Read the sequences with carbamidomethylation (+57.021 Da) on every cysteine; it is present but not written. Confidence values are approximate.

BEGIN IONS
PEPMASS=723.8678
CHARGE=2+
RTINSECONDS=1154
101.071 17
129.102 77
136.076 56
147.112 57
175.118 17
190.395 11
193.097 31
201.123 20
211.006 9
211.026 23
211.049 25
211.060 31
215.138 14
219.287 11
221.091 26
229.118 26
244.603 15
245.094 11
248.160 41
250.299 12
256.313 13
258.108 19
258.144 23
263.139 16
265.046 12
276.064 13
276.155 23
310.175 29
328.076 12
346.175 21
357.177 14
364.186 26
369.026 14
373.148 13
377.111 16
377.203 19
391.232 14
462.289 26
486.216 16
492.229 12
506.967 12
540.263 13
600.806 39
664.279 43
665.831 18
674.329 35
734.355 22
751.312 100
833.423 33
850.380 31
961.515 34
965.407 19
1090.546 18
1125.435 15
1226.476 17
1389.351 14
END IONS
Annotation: y1 (147.11), y2 (276.16), y3 (377.20), y4 (492.23), y6 (734.36), y7 (833.42), y8 (961.52), y9 (1090.55), y11^2 (674.33), b2 (229.12), b3 (357.18), b4 (486.22), y1-H2O (129.10), y2-H2O (258.14), y10-H2O^2 (600.81), a2 (201.12), immonium Q (101.07)
Rank 1: VEQEKVELDTEK
ID confidence: very strong, 99%
Monoisotopic mass: 1445.7250 Da
Mass error: -2.7 ppm
Bonds covered: 10 of 11
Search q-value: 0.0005
Protein match: Rootletin-like isoform X1 (LOC116290534, A0A6P8HCS5)
Observed mass: 1445.721 Da
Residues the ladder does not order: E7-L8

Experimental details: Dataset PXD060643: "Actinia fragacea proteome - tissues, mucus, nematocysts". Sample organism: Actinia fragacea. Conditions of this sample: material: nematocysts; extract: SDT buffer protein extract, trypsin digest. Cleavage enzyme: trypsin. Spectra from Q Exactive HF.